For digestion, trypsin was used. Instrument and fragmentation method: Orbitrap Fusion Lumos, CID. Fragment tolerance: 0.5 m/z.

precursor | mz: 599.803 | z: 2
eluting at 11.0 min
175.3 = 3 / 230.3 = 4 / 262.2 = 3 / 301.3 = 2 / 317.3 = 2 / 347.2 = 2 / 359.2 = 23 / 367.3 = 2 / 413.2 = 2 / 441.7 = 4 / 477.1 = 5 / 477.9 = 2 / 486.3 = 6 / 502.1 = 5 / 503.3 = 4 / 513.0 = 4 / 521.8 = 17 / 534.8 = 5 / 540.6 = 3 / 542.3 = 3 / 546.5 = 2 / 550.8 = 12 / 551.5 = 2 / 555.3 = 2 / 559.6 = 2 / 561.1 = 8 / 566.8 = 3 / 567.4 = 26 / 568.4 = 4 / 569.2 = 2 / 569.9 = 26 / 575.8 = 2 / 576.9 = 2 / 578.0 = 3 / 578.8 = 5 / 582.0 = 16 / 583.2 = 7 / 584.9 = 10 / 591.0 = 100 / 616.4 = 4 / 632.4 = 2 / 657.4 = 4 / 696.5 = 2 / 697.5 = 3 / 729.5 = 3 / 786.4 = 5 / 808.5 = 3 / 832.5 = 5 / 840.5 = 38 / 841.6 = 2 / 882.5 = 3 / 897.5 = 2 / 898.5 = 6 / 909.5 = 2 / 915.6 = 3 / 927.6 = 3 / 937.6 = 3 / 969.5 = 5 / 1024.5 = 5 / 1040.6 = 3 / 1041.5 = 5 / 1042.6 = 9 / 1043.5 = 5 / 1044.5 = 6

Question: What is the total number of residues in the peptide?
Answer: It contains 9 residues.

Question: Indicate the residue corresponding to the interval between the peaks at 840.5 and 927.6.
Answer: The residue mass of serine (S) is 87.0, which matches the gap of 87.1.

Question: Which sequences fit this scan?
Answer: [+229.1629]-HSEAADSPR (90%)

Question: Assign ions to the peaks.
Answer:
175.3: y1
359.2: y3
616.4: y6
832.5: y8
367.3: b1
840.5: b6
927.6: b7
1024.5: b8
909.5: b7-H2O
555.3: a3
591.0: precursor-H2O 2+
841.6: b6 iso1

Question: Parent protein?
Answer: Transcription termination factor 2 (TTF2, Q9UNY4), residues 902 to 910.

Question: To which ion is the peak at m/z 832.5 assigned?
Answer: mz=832.5; ion=y8; description=the last 8 residues (SEAADSPR), charge 1+

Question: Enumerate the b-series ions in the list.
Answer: b1, b6, b7 and b8.